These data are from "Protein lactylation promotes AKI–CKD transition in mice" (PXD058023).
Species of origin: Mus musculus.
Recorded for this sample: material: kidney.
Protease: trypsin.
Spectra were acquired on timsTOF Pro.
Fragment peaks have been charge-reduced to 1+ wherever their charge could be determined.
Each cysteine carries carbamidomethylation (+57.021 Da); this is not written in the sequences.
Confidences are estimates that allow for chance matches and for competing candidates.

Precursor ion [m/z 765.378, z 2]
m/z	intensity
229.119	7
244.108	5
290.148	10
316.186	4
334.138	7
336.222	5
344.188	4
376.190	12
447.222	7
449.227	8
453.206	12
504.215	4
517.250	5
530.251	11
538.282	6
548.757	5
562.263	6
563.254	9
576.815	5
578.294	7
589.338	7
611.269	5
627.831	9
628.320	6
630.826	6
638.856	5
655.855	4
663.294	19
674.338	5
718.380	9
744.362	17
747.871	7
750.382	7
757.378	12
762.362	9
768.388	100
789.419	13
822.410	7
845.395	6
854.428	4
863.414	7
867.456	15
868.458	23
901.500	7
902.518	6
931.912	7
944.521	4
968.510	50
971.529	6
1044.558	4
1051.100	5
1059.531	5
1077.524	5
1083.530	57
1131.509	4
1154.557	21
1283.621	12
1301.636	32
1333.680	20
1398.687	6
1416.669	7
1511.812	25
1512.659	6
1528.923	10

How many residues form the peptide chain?
Peptide length = 12 residues.

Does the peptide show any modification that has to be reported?
Yes, record hydroxyisobutyrylation on K9.

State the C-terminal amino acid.
Arginine (R)

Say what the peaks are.
768.388 (y5), 1083.530 (y8), 968.510 (y7), 1301.636 (y10), 1154.557 (y9), 663.294 (b6), 744.362 (b7-H2O), 867.456 (y6), 453.206 (y3), 1283.621 (y10-H2O), 376.190 (b3), 290.148 (y2), 762.362 (b7), 863.414 (b8), 229.119 (b2), 1416.669 (y11), 750.382 (y5-H2O), 447.222 (b4), 334.138 (int DFA), 845.395 (b8-H2O), 1059.531 (b9-H2O), 316.186 (int TK(+86.04))

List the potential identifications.
IDFADTVTK(+86.04)YDR
Assignment confidence: 90%

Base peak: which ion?
m/z 768.388 represents y5, namely the last 5 residues (TKYDR), charge 1+.